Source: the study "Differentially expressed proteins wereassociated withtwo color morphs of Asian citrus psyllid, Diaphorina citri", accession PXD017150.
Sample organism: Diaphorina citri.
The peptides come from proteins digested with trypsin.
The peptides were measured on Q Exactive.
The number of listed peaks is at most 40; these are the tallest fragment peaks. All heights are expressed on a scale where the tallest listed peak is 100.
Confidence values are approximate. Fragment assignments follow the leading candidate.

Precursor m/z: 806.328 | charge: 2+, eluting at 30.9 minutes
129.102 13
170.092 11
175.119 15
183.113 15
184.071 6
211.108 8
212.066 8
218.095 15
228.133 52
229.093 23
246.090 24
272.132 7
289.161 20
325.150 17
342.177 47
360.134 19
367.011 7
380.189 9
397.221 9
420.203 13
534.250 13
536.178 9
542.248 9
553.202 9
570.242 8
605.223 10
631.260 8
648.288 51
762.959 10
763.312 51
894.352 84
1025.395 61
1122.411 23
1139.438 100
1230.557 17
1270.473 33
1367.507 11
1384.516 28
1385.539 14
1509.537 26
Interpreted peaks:
mz,ion
175.119,y1 +R
289.161,y2 +N
420.203,y3 +M
534.250,y4 +N
648.288,y5 +N
763.312,y6 +D
894.352,y7 +M
1025.395,y8 +M
1139.438,y9 +N
1270.473,y10 +M
1384.516,y11 +N
228.133,b2 +IN
342.177,b3 +N
272.132,y2-NH3
631.260,y5-NH3
1122.411,y9-NH3
1367.507,y11-NH3
211.108,b2-NH3
325.150,b3-NH3
218.095,internal NM-CO
229.093,internal NN
246.090,internal NM
360.134,internal NNM
Best candidate: INNMNMMDNNMNR, confident, 99%
Chemical formula: C60H102N22O22S4 | Calculated monoisotopic mass: 1610.6422 Da | Share of listed intensity explained: 79% | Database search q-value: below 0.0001 | Protein match: Uncharacterized protein MAL13P1.336-like (LOC103523358, A0A3Q0JK32) | Location: 7-19 | Species: Diaphorina citri